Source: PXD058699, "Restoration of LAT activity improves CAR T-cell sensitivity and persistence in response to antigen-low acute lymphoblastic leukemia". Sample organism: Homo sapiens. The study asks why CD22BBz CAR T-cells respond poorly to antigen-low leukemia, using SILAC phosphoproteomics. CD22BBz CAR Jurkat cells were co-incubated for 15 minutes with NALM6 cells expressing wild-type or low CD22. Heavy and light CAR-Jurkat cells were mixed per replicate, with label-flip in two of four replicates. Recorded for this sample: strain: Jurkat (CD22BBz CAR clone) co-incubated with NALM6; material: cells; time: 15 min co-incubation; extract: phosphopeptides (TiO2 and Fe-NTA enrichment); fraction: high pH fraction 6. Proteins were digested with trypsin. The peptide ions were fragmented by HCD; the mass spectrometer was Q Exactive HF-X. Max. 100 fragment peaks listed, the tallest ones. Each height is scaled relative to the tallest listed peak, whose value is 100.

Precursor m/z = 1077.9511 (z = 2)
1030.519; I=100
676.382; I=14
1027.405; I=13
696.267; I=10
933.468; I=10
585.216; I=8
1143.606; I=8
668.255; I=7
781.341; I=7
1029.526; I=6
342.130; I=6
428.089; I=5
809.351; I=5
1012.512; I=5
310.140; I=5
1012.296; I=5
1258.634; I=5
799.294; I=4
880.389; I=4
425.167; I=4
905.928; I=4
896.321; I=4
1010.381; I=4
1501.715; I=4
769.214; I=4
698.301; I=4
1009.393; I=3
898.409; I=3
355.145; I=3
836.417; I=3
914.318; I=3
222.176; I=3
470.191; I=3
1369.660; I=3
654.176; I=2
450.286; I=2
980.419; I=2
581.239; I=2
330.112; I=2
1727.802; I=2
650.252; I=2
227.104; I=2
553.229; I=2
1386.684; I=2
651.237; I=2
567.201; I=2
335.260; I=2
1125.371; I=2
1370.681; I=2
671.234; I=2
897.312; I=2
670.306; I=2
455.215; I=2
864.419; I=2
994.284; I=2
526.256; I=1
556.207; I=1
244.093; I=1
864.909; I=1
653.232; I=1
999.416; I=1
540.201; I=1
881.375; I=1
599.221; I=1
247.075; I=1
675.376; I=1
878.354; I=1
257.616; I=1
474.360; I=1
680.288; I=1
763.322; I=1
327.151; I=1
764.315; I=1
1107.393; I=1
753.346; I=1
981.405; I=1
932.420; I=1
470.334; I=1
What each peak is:
  222.176 y2+
  335.260 y3+
  450.286 y4+
  676.382 y6+
  836.417 y7+
  933.468 y8+
  1030.519 y9+
  1143.606 y10+
  1258.634 y11+
  1386.684 y12+
  1501.715 y13+
  1727.802 y15+
  864.419 y15++
  247.075 b2+
  428.089 b3+
  654.176 b5+
  769.214 b6+
  1012.296 b8+
  1125.371 b9+
  1012.512 y9-H2O+
  1369.660 y12-NH3+
  905.928 y16-H3PO4++
  330.112 b3-H3PO4+
  556.207 b5-H3PO4+
  671.234 b6-H3PO4+
  799.294 b7-H3PO4+
  914.318 b8-H3PO4+
  994.284 b8-H2O+
  1027.405 b9-H3PO4+
  227.104 internal PE
  244.093 internal DQ
  342.130 internal PED
  355.145 internal PPC(+57.02)
  455.215 internal PEDI
  470.191 internal PEDQ
  581.239 internal PPC(+57.02)PE
  585.216 internal PEDQD
  696.267 internal PPC(+57.02)PED
  698.301 internal PEDQDL
Proposed peptide: MDT(+79.97)PEDQDLPPC(+57.02)PEDIAK(+4.03)
Confidence: firm, 99%
Modified residues: phosphorylation on T3, carbamidomethylation on C12 and a SILAC label on K18 | Theoretical neutral mass: 2153.8836 Da | Explained intensity: 74% | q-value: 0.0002 | Organism: Homo sapiens | Measured neutral mass: 2153.888 Da | Order taken from the database: M1-D2, P4-E5, P13-E14, A17-K18